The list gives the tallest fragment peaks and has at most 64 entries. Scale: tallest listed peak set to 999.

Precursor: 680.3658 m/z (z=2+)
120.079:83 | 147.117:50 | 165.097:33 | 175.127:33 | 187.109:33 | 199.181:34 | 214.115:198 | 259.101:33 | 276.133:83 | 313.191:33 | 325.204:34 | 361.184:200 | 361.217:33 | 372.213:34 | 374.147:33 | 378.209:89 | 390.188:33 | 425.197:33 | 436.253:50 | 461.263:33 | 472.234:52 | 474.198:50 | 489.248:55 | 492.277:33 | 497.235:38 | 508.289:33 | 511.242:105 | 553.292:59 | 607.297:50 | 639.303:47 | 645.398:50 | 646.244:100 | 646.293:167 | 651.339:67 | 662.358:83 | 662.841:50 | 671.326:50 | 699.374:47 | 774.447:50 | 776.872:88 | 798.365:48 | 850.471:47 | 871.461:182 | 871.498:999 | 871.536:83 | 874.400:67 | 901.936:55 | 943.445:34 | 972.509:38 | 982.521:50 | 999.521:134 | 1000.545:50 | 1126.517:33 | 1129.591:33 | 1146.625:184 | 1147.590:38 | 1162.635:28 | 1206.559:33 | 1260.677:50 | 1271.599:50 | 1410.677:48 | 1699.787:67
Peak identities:
y_1 +K	147.117
y_6	645.398
y_7 +E	774.447
y_8 +P	871.498
y_8^2	436.253
y_10 +FQ	1146.625
y_11 +N	1260.677
b_2 +VN	214.115
b_3 +F	361.184
b_4 +Q	489.248
y_9-NH3	982.521
y_10-NH3	1129.591
F immonium	120.079
Rank 1: VNFQPEVNTLAK - 0.99
Precursor error: -1.7 ppm
Matched intensity: 43%
Bond coverage: 7 of 11
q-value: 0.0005
Order not fixed by the main ion series: V7-A11

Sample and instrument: The sample was obtained from Opisthorchis viverrini. Sample details: material: extracellular vesicles pelleting at 15,000 g (microvesicles); extract: EV cargo (luminal) proteins. Cleaved with trypsin. Measurements were performed with TripleTOF 6600 as the instrument.